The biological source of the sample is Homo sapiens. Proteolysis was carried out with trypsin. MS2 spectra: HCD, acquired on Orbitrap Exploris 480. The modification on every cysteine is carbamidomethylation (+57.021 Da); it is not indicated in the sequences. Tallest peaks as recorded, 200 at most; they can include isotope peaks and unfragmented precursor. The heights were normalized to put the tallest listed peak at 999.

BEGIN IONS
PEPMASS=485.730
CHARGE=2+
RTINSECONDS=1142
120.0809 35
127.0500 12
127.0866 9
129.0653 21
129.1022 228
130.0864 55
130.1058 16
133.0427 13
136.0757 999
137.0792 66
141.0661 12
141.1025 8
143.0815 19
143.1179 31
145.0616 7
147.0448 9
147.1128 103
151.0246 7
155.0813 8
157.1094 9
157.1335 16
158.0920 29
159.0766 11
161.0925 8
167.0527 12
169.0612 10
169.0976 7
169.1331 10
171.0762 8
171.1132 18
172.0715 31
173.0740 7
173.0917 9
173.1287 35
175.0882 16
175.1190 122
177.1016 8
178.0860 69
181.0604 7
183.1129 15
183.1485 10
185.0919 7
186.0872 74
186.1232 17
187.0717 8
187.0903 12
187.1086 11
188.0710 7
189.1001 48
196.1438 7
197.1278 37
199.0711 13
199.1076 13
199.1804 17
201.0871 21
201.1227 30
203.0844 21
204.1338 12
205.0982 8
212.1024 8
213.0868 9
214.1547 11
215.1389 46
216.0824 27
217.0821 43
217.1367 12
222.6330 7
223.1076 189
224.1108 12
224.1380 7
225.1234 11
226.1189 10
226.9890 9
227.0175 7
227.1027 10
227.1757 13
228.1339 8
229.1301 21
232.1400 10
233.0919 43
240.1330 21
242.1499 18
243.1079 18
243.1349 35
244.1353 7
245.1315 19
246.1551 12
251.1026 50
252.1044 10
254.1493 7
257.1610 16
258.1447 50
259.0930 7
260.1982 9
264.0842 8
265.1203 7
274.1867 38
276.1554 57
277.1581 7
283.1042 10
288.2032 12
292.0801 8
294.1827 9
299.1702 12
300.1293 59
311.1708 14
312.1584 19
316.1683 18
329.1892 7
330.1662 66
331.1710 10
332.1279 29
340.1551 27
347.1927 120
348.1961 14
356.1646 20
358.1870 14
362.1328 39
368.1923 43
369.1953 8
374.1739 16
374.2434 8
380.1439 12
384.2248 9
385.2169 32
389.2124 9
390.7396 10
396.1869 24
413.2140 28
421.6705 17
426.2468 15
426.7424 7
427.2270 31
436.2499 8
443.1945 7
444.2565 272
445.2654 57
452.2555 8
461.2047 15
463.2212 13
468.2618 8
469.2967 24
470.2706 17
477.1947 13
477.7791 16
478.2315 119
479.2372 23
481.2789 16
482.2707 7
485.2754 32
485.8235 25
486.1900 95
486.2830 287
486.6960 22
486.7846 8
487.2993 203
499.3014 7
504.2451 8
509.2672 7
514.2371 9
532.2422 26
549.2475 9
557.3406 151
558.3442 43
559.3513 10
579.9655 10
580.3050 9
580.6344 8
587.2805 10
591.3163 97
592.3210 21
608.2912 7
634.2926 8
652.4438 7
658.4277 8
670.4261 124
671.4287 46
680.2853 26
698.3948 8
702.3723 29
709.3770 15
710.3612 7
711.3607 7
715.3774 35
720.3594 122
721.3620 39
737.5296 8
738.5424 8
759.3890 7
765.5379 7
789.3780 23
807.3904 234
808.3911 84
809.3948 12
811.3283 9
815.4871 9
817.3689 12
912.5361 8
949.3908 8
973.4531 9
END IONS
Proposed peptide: YSEIMAEK, probability 99%
Explained intensity: 48%
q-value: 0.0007
Protein match: Deoxynucleotidyltransferase terminal-interacting protein 2 (DNTTIP2, Q5QJE6)
Observed mass: 969.445 Da
Matched peaks:
136.0757  Imm-Y
807.3904  y7
129.1022  y1-H2O
223.1076  a2
720.3594  y6
347.1927  y3
478.2315  y4
147.1128  y1
591.3163  y5
808.3911  y7+i
330.1662  y3-NH3
137.0792  Imm-Y+i
276.1554  y2
130.0864  y1-NH3
258.1447  y2-H2O
251.1026  b2
215.1389  int(EI-CO)
233.0919  b2-H2O
217.0821  int(SE)
362.1328  b3-H2O
721.3620  y6+i
243.1349  int(EI)
332.1279  int(MAE)
789.3780  y7-H2O
479.2372  y4+i
592.3210  y5+i
203.0844  int(MA)
201.0871  int(AE)
356.1646  int(EIM-H2O)
245.1315  int(IM)
316.1683  int(IMA)
130.1058  y1-H2O+i
374.1739  int(EIM)
175.0882  int(MA-CO)
461.2047  y4-NH3
348.1961  y3+i
199.0711  int(SE-H2O)
224.1108  a2+i
809.3948  y7+2i
380.1439  b3
217.1367  int(IM-CO)
225.1234  int(EI-H2O)
252.1044  b2+i
331.1710  y3-NH3+i
173.0917  int(AE-CO)
277.1581  y2+i
Another precursor seems to contribute: GGGQIIPTAR/2 at m/z 485.28, with b3 172.0715, y1 175.1190, y2 246.1551, b4 300.1293, b5 413.2140, y4 444.2565, y5 557.3406, y6 670.4261